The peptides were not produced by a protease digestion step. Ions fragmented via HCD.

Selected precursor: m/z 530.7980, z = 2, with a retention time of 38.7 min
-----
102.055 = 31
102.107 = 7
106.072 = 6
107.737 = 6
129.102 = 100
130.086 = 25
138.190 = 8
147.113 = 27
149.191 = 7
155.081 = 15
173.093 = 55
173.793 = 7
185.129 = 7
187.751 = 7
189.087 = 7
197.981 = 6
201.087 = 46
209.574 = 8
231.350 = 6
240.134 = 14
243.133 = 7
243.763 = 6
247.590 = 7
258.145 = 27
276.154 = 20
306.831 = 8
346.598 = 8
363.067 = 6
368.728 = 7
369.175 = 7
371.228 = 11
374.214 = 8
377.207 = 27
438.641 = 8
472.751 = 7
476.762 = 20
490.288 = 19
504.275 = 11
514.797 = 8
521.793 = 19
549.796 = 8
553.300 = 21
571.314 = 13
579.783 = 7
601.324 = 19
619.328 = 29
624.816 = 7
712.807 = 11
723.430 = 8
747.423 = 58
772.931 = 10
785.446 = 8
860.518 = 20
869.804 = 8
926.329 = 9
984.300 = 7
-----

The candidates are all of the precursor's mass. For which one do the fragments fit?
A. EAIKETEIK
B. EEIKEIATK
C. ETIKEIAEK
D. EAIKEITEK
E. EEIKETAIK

Candidate D: EAIKEITEK.

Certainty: 0.99
Assigned peaks: 147.113 [y1], 276.154 [y2], 377.207 [y3], 490.288 [y4], 619.328 [y5], 747.423 [y6], 374.214 [y6²⁺], 860.518 [y7], 201.087 [b2], 571.314 [b5], 785.446 [b7], 129.102 [y1-H2O], 130.086 [y1-NH3], 258.145 [y2-H2O], 601.324 [y5-H2O], 553.300 [b5-H2O], 102.055 [a1], 173.093 [a2], 521.793 [p-H2O²⁺], 185.129 [int AI], 243.133 [int EI], 371.228 [int IKE]